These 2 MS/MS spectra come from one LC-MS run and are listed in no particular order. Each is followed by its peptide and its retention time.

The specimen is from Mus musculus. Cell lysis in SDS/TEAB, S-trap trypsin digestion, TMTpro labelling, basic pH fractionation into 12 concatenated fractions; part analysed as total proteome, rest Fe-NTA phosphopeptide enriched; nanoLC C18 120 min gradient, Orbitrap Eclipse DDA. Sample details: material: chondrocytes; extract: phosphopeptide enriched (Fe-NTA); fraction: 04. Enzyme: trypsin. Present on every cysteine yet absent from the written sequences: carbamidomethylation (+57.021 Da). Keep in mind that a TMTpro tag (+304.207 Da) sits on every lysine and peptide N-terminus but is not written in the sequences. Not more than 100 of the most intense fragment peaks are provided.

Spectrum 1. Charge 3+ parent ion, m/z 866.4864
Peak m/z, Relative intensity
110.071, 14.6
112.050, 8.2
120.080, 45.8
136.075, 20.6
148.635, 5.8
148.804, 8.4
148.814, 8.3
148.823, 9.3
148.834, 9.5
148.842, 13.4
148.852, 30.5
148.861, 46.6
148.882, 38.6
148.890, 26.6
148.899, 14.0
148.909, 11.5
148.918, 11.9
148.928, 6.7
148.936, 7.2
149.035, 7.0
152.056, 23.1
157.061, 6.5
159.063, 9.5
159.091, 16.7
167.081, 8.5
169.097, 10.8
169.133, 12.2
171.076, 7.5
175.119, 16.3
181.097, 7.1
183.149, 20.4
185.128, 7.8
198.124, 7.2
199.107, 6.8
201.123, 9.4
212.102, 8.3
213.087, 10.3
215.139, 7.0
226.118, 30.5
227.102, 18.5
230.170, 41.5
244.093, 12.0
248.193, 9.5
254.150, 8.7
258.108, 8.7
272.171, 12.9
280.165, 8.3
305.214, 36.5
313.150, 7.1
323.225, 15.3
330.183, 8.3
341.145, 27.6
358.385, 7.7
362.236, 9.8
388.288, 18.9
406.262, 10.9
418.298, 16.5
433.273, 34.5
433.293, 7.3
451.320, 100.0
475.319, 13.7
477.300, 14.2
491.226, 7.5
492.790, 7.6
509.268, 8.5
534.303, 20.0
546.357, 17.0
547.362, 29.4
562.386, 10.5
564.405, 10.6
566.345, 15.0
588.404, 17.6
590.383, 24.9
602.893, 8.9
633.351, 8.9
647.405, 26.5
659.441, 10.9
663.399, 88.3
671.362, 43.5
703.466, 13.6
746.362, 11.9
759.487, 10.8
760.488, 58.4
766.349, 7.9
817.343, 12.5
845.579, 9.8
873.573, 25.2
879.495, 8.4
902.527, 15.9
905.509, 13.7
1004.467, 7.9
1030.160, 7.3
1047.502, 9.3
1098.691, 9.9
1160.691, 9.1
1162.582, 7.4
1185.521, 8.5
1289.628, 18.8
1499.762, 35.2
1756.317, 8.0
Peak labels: 110.071 [imm H] | 120.080 [imm F] | 136.075 [imm Y] | 175.119 [y1+] | 305.214 [cleaved tag] | 406.262 [b1+] | 477.300 [b2+] | 534.303 [y4+] | 562.386 [a3+] | 590.383 [b3+] | 671.362 [y5+] | 703.466 [b4+] | 760.488 [b5+] | 845.579 [a6+] | 873.573 [b6+] | 1047.502 [y8+] | 1098.691 [b8+] | 1289.628 [y10+] | 1499.762 [y12+]
Proposed peptide: TAILGLPQPLLEFNDHPVYR
Chance of being right: 99%
Retention time: 114.3 min

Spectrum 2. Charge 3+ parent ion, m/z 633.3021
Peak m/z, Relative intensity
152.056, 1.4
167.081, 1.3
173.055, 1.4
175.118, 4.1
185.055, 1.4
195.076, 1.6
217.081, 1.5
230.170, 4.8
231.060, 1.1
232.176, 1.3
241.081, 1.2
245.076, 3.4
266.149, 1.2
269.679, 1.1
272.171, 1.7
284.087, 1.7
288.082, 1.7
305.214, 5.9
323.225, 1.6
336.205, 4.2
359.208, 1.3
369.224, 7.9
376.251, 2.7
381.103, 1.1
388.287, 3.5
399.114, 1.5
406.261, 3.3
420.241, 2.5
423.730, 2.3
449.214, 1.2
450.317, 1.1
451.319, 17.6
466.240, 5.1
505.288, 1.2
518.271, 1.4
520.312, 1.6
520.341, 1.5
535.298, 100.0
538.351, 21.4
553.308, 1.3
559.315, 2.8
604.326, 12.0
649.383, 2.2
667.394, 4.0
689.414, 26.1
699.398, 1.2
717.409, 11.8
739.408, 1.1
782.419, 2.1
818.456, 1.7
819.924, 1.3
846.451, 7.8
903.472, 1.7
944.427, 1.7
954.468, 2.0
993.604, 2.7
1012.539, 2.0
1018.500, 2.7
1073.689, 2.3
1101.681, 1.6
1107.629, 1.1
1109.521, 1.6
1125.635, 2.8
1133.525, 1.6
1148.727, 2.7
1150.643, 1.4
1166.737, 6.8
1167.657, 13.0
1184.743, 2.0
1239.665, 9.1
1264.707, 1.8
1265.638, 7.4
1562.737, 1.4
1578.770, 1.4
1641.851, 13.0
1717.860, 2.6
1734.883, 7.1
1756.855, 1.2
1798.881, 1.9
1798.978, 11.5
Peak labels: 173.055 [GD internal] | 217.081 [ES internal] | 231.060 [DD internal] | 245.076 [DE internal] | 269.679 [y2++] | 288.082 [GDD internal] | 305.214 [cleaved tag] | 406.261 [b1+] | 451.319 [y1+] | 520.341 [y2-H2O+] | 535.298 [b2+] | 538.351 [y2+] | 604.326 [b3-H3PO4+] | 649.383 [y3-H2O+] | 667.394 [y3+] | 717.409 [b4-H3PO4+] | 782.419 [y4+] | 846.451 [b5-H3PO4+] | 903.472 [b6-H3PO4+] | 944.427 [b5+] | 954.468 [y6+] | 1018.500 [b7-H3PO4+] | 1133.525 [b8-H3PO4+]
Proposed peptide: TES(ph)LEGDDESK
Chance of being right: 99%
Retention time: 55.6 min